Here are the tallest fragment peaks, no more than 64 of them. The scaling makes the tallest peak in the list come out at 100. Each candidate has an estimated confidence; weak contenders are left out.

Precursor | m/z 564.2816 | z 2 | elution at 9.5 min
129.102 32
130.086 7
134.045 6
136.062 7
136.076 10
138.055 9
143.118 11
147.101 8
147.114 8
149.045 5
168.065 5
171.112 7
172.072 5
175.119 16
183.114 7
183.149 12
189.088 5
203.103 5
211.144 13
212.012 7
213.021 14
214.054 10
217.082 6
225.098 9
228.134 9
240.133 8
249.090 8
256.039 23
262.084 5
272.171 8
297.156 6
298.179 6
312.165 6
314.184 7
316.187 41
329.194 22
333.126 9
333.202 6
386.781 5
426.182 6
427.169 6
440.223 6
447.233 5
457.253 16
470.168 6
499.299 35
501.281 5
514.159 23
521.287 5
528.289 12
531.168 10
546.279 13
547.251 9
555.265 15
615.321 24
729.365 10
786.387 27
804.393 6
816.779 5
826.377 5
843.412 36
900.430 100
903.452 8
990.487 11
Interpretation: GGLGGGNSAQGPR - 99%
PTMs: none
Formula: C44H74N18O17
Monoisotopic mass: 1126.5479 Da
Mass error: +0.6 ppm
Bonds covered: 10 of 12
Measured neutral mass: 1126.549 Da
Residues whose order the peaks leave open: G1-L3
Explained peaks: 175.119 (y1), 272.171 (y2), 329.194 (y3), 457.253 (y4), 528.289 (y5), 615.321 (y6), 729.365 (y7), 786.387 (y8), 843.412 (y9), 900.430 (y10), 228.134 (b3), 312.165 (y3-NH3), 440.223 (y4-NH3), 826.377 (y9-NH3), 172.072 (GGG internal)

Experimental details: Proteolysis was carried out with trypsin. Measured on Orbitrap Exploris 240 (HCD).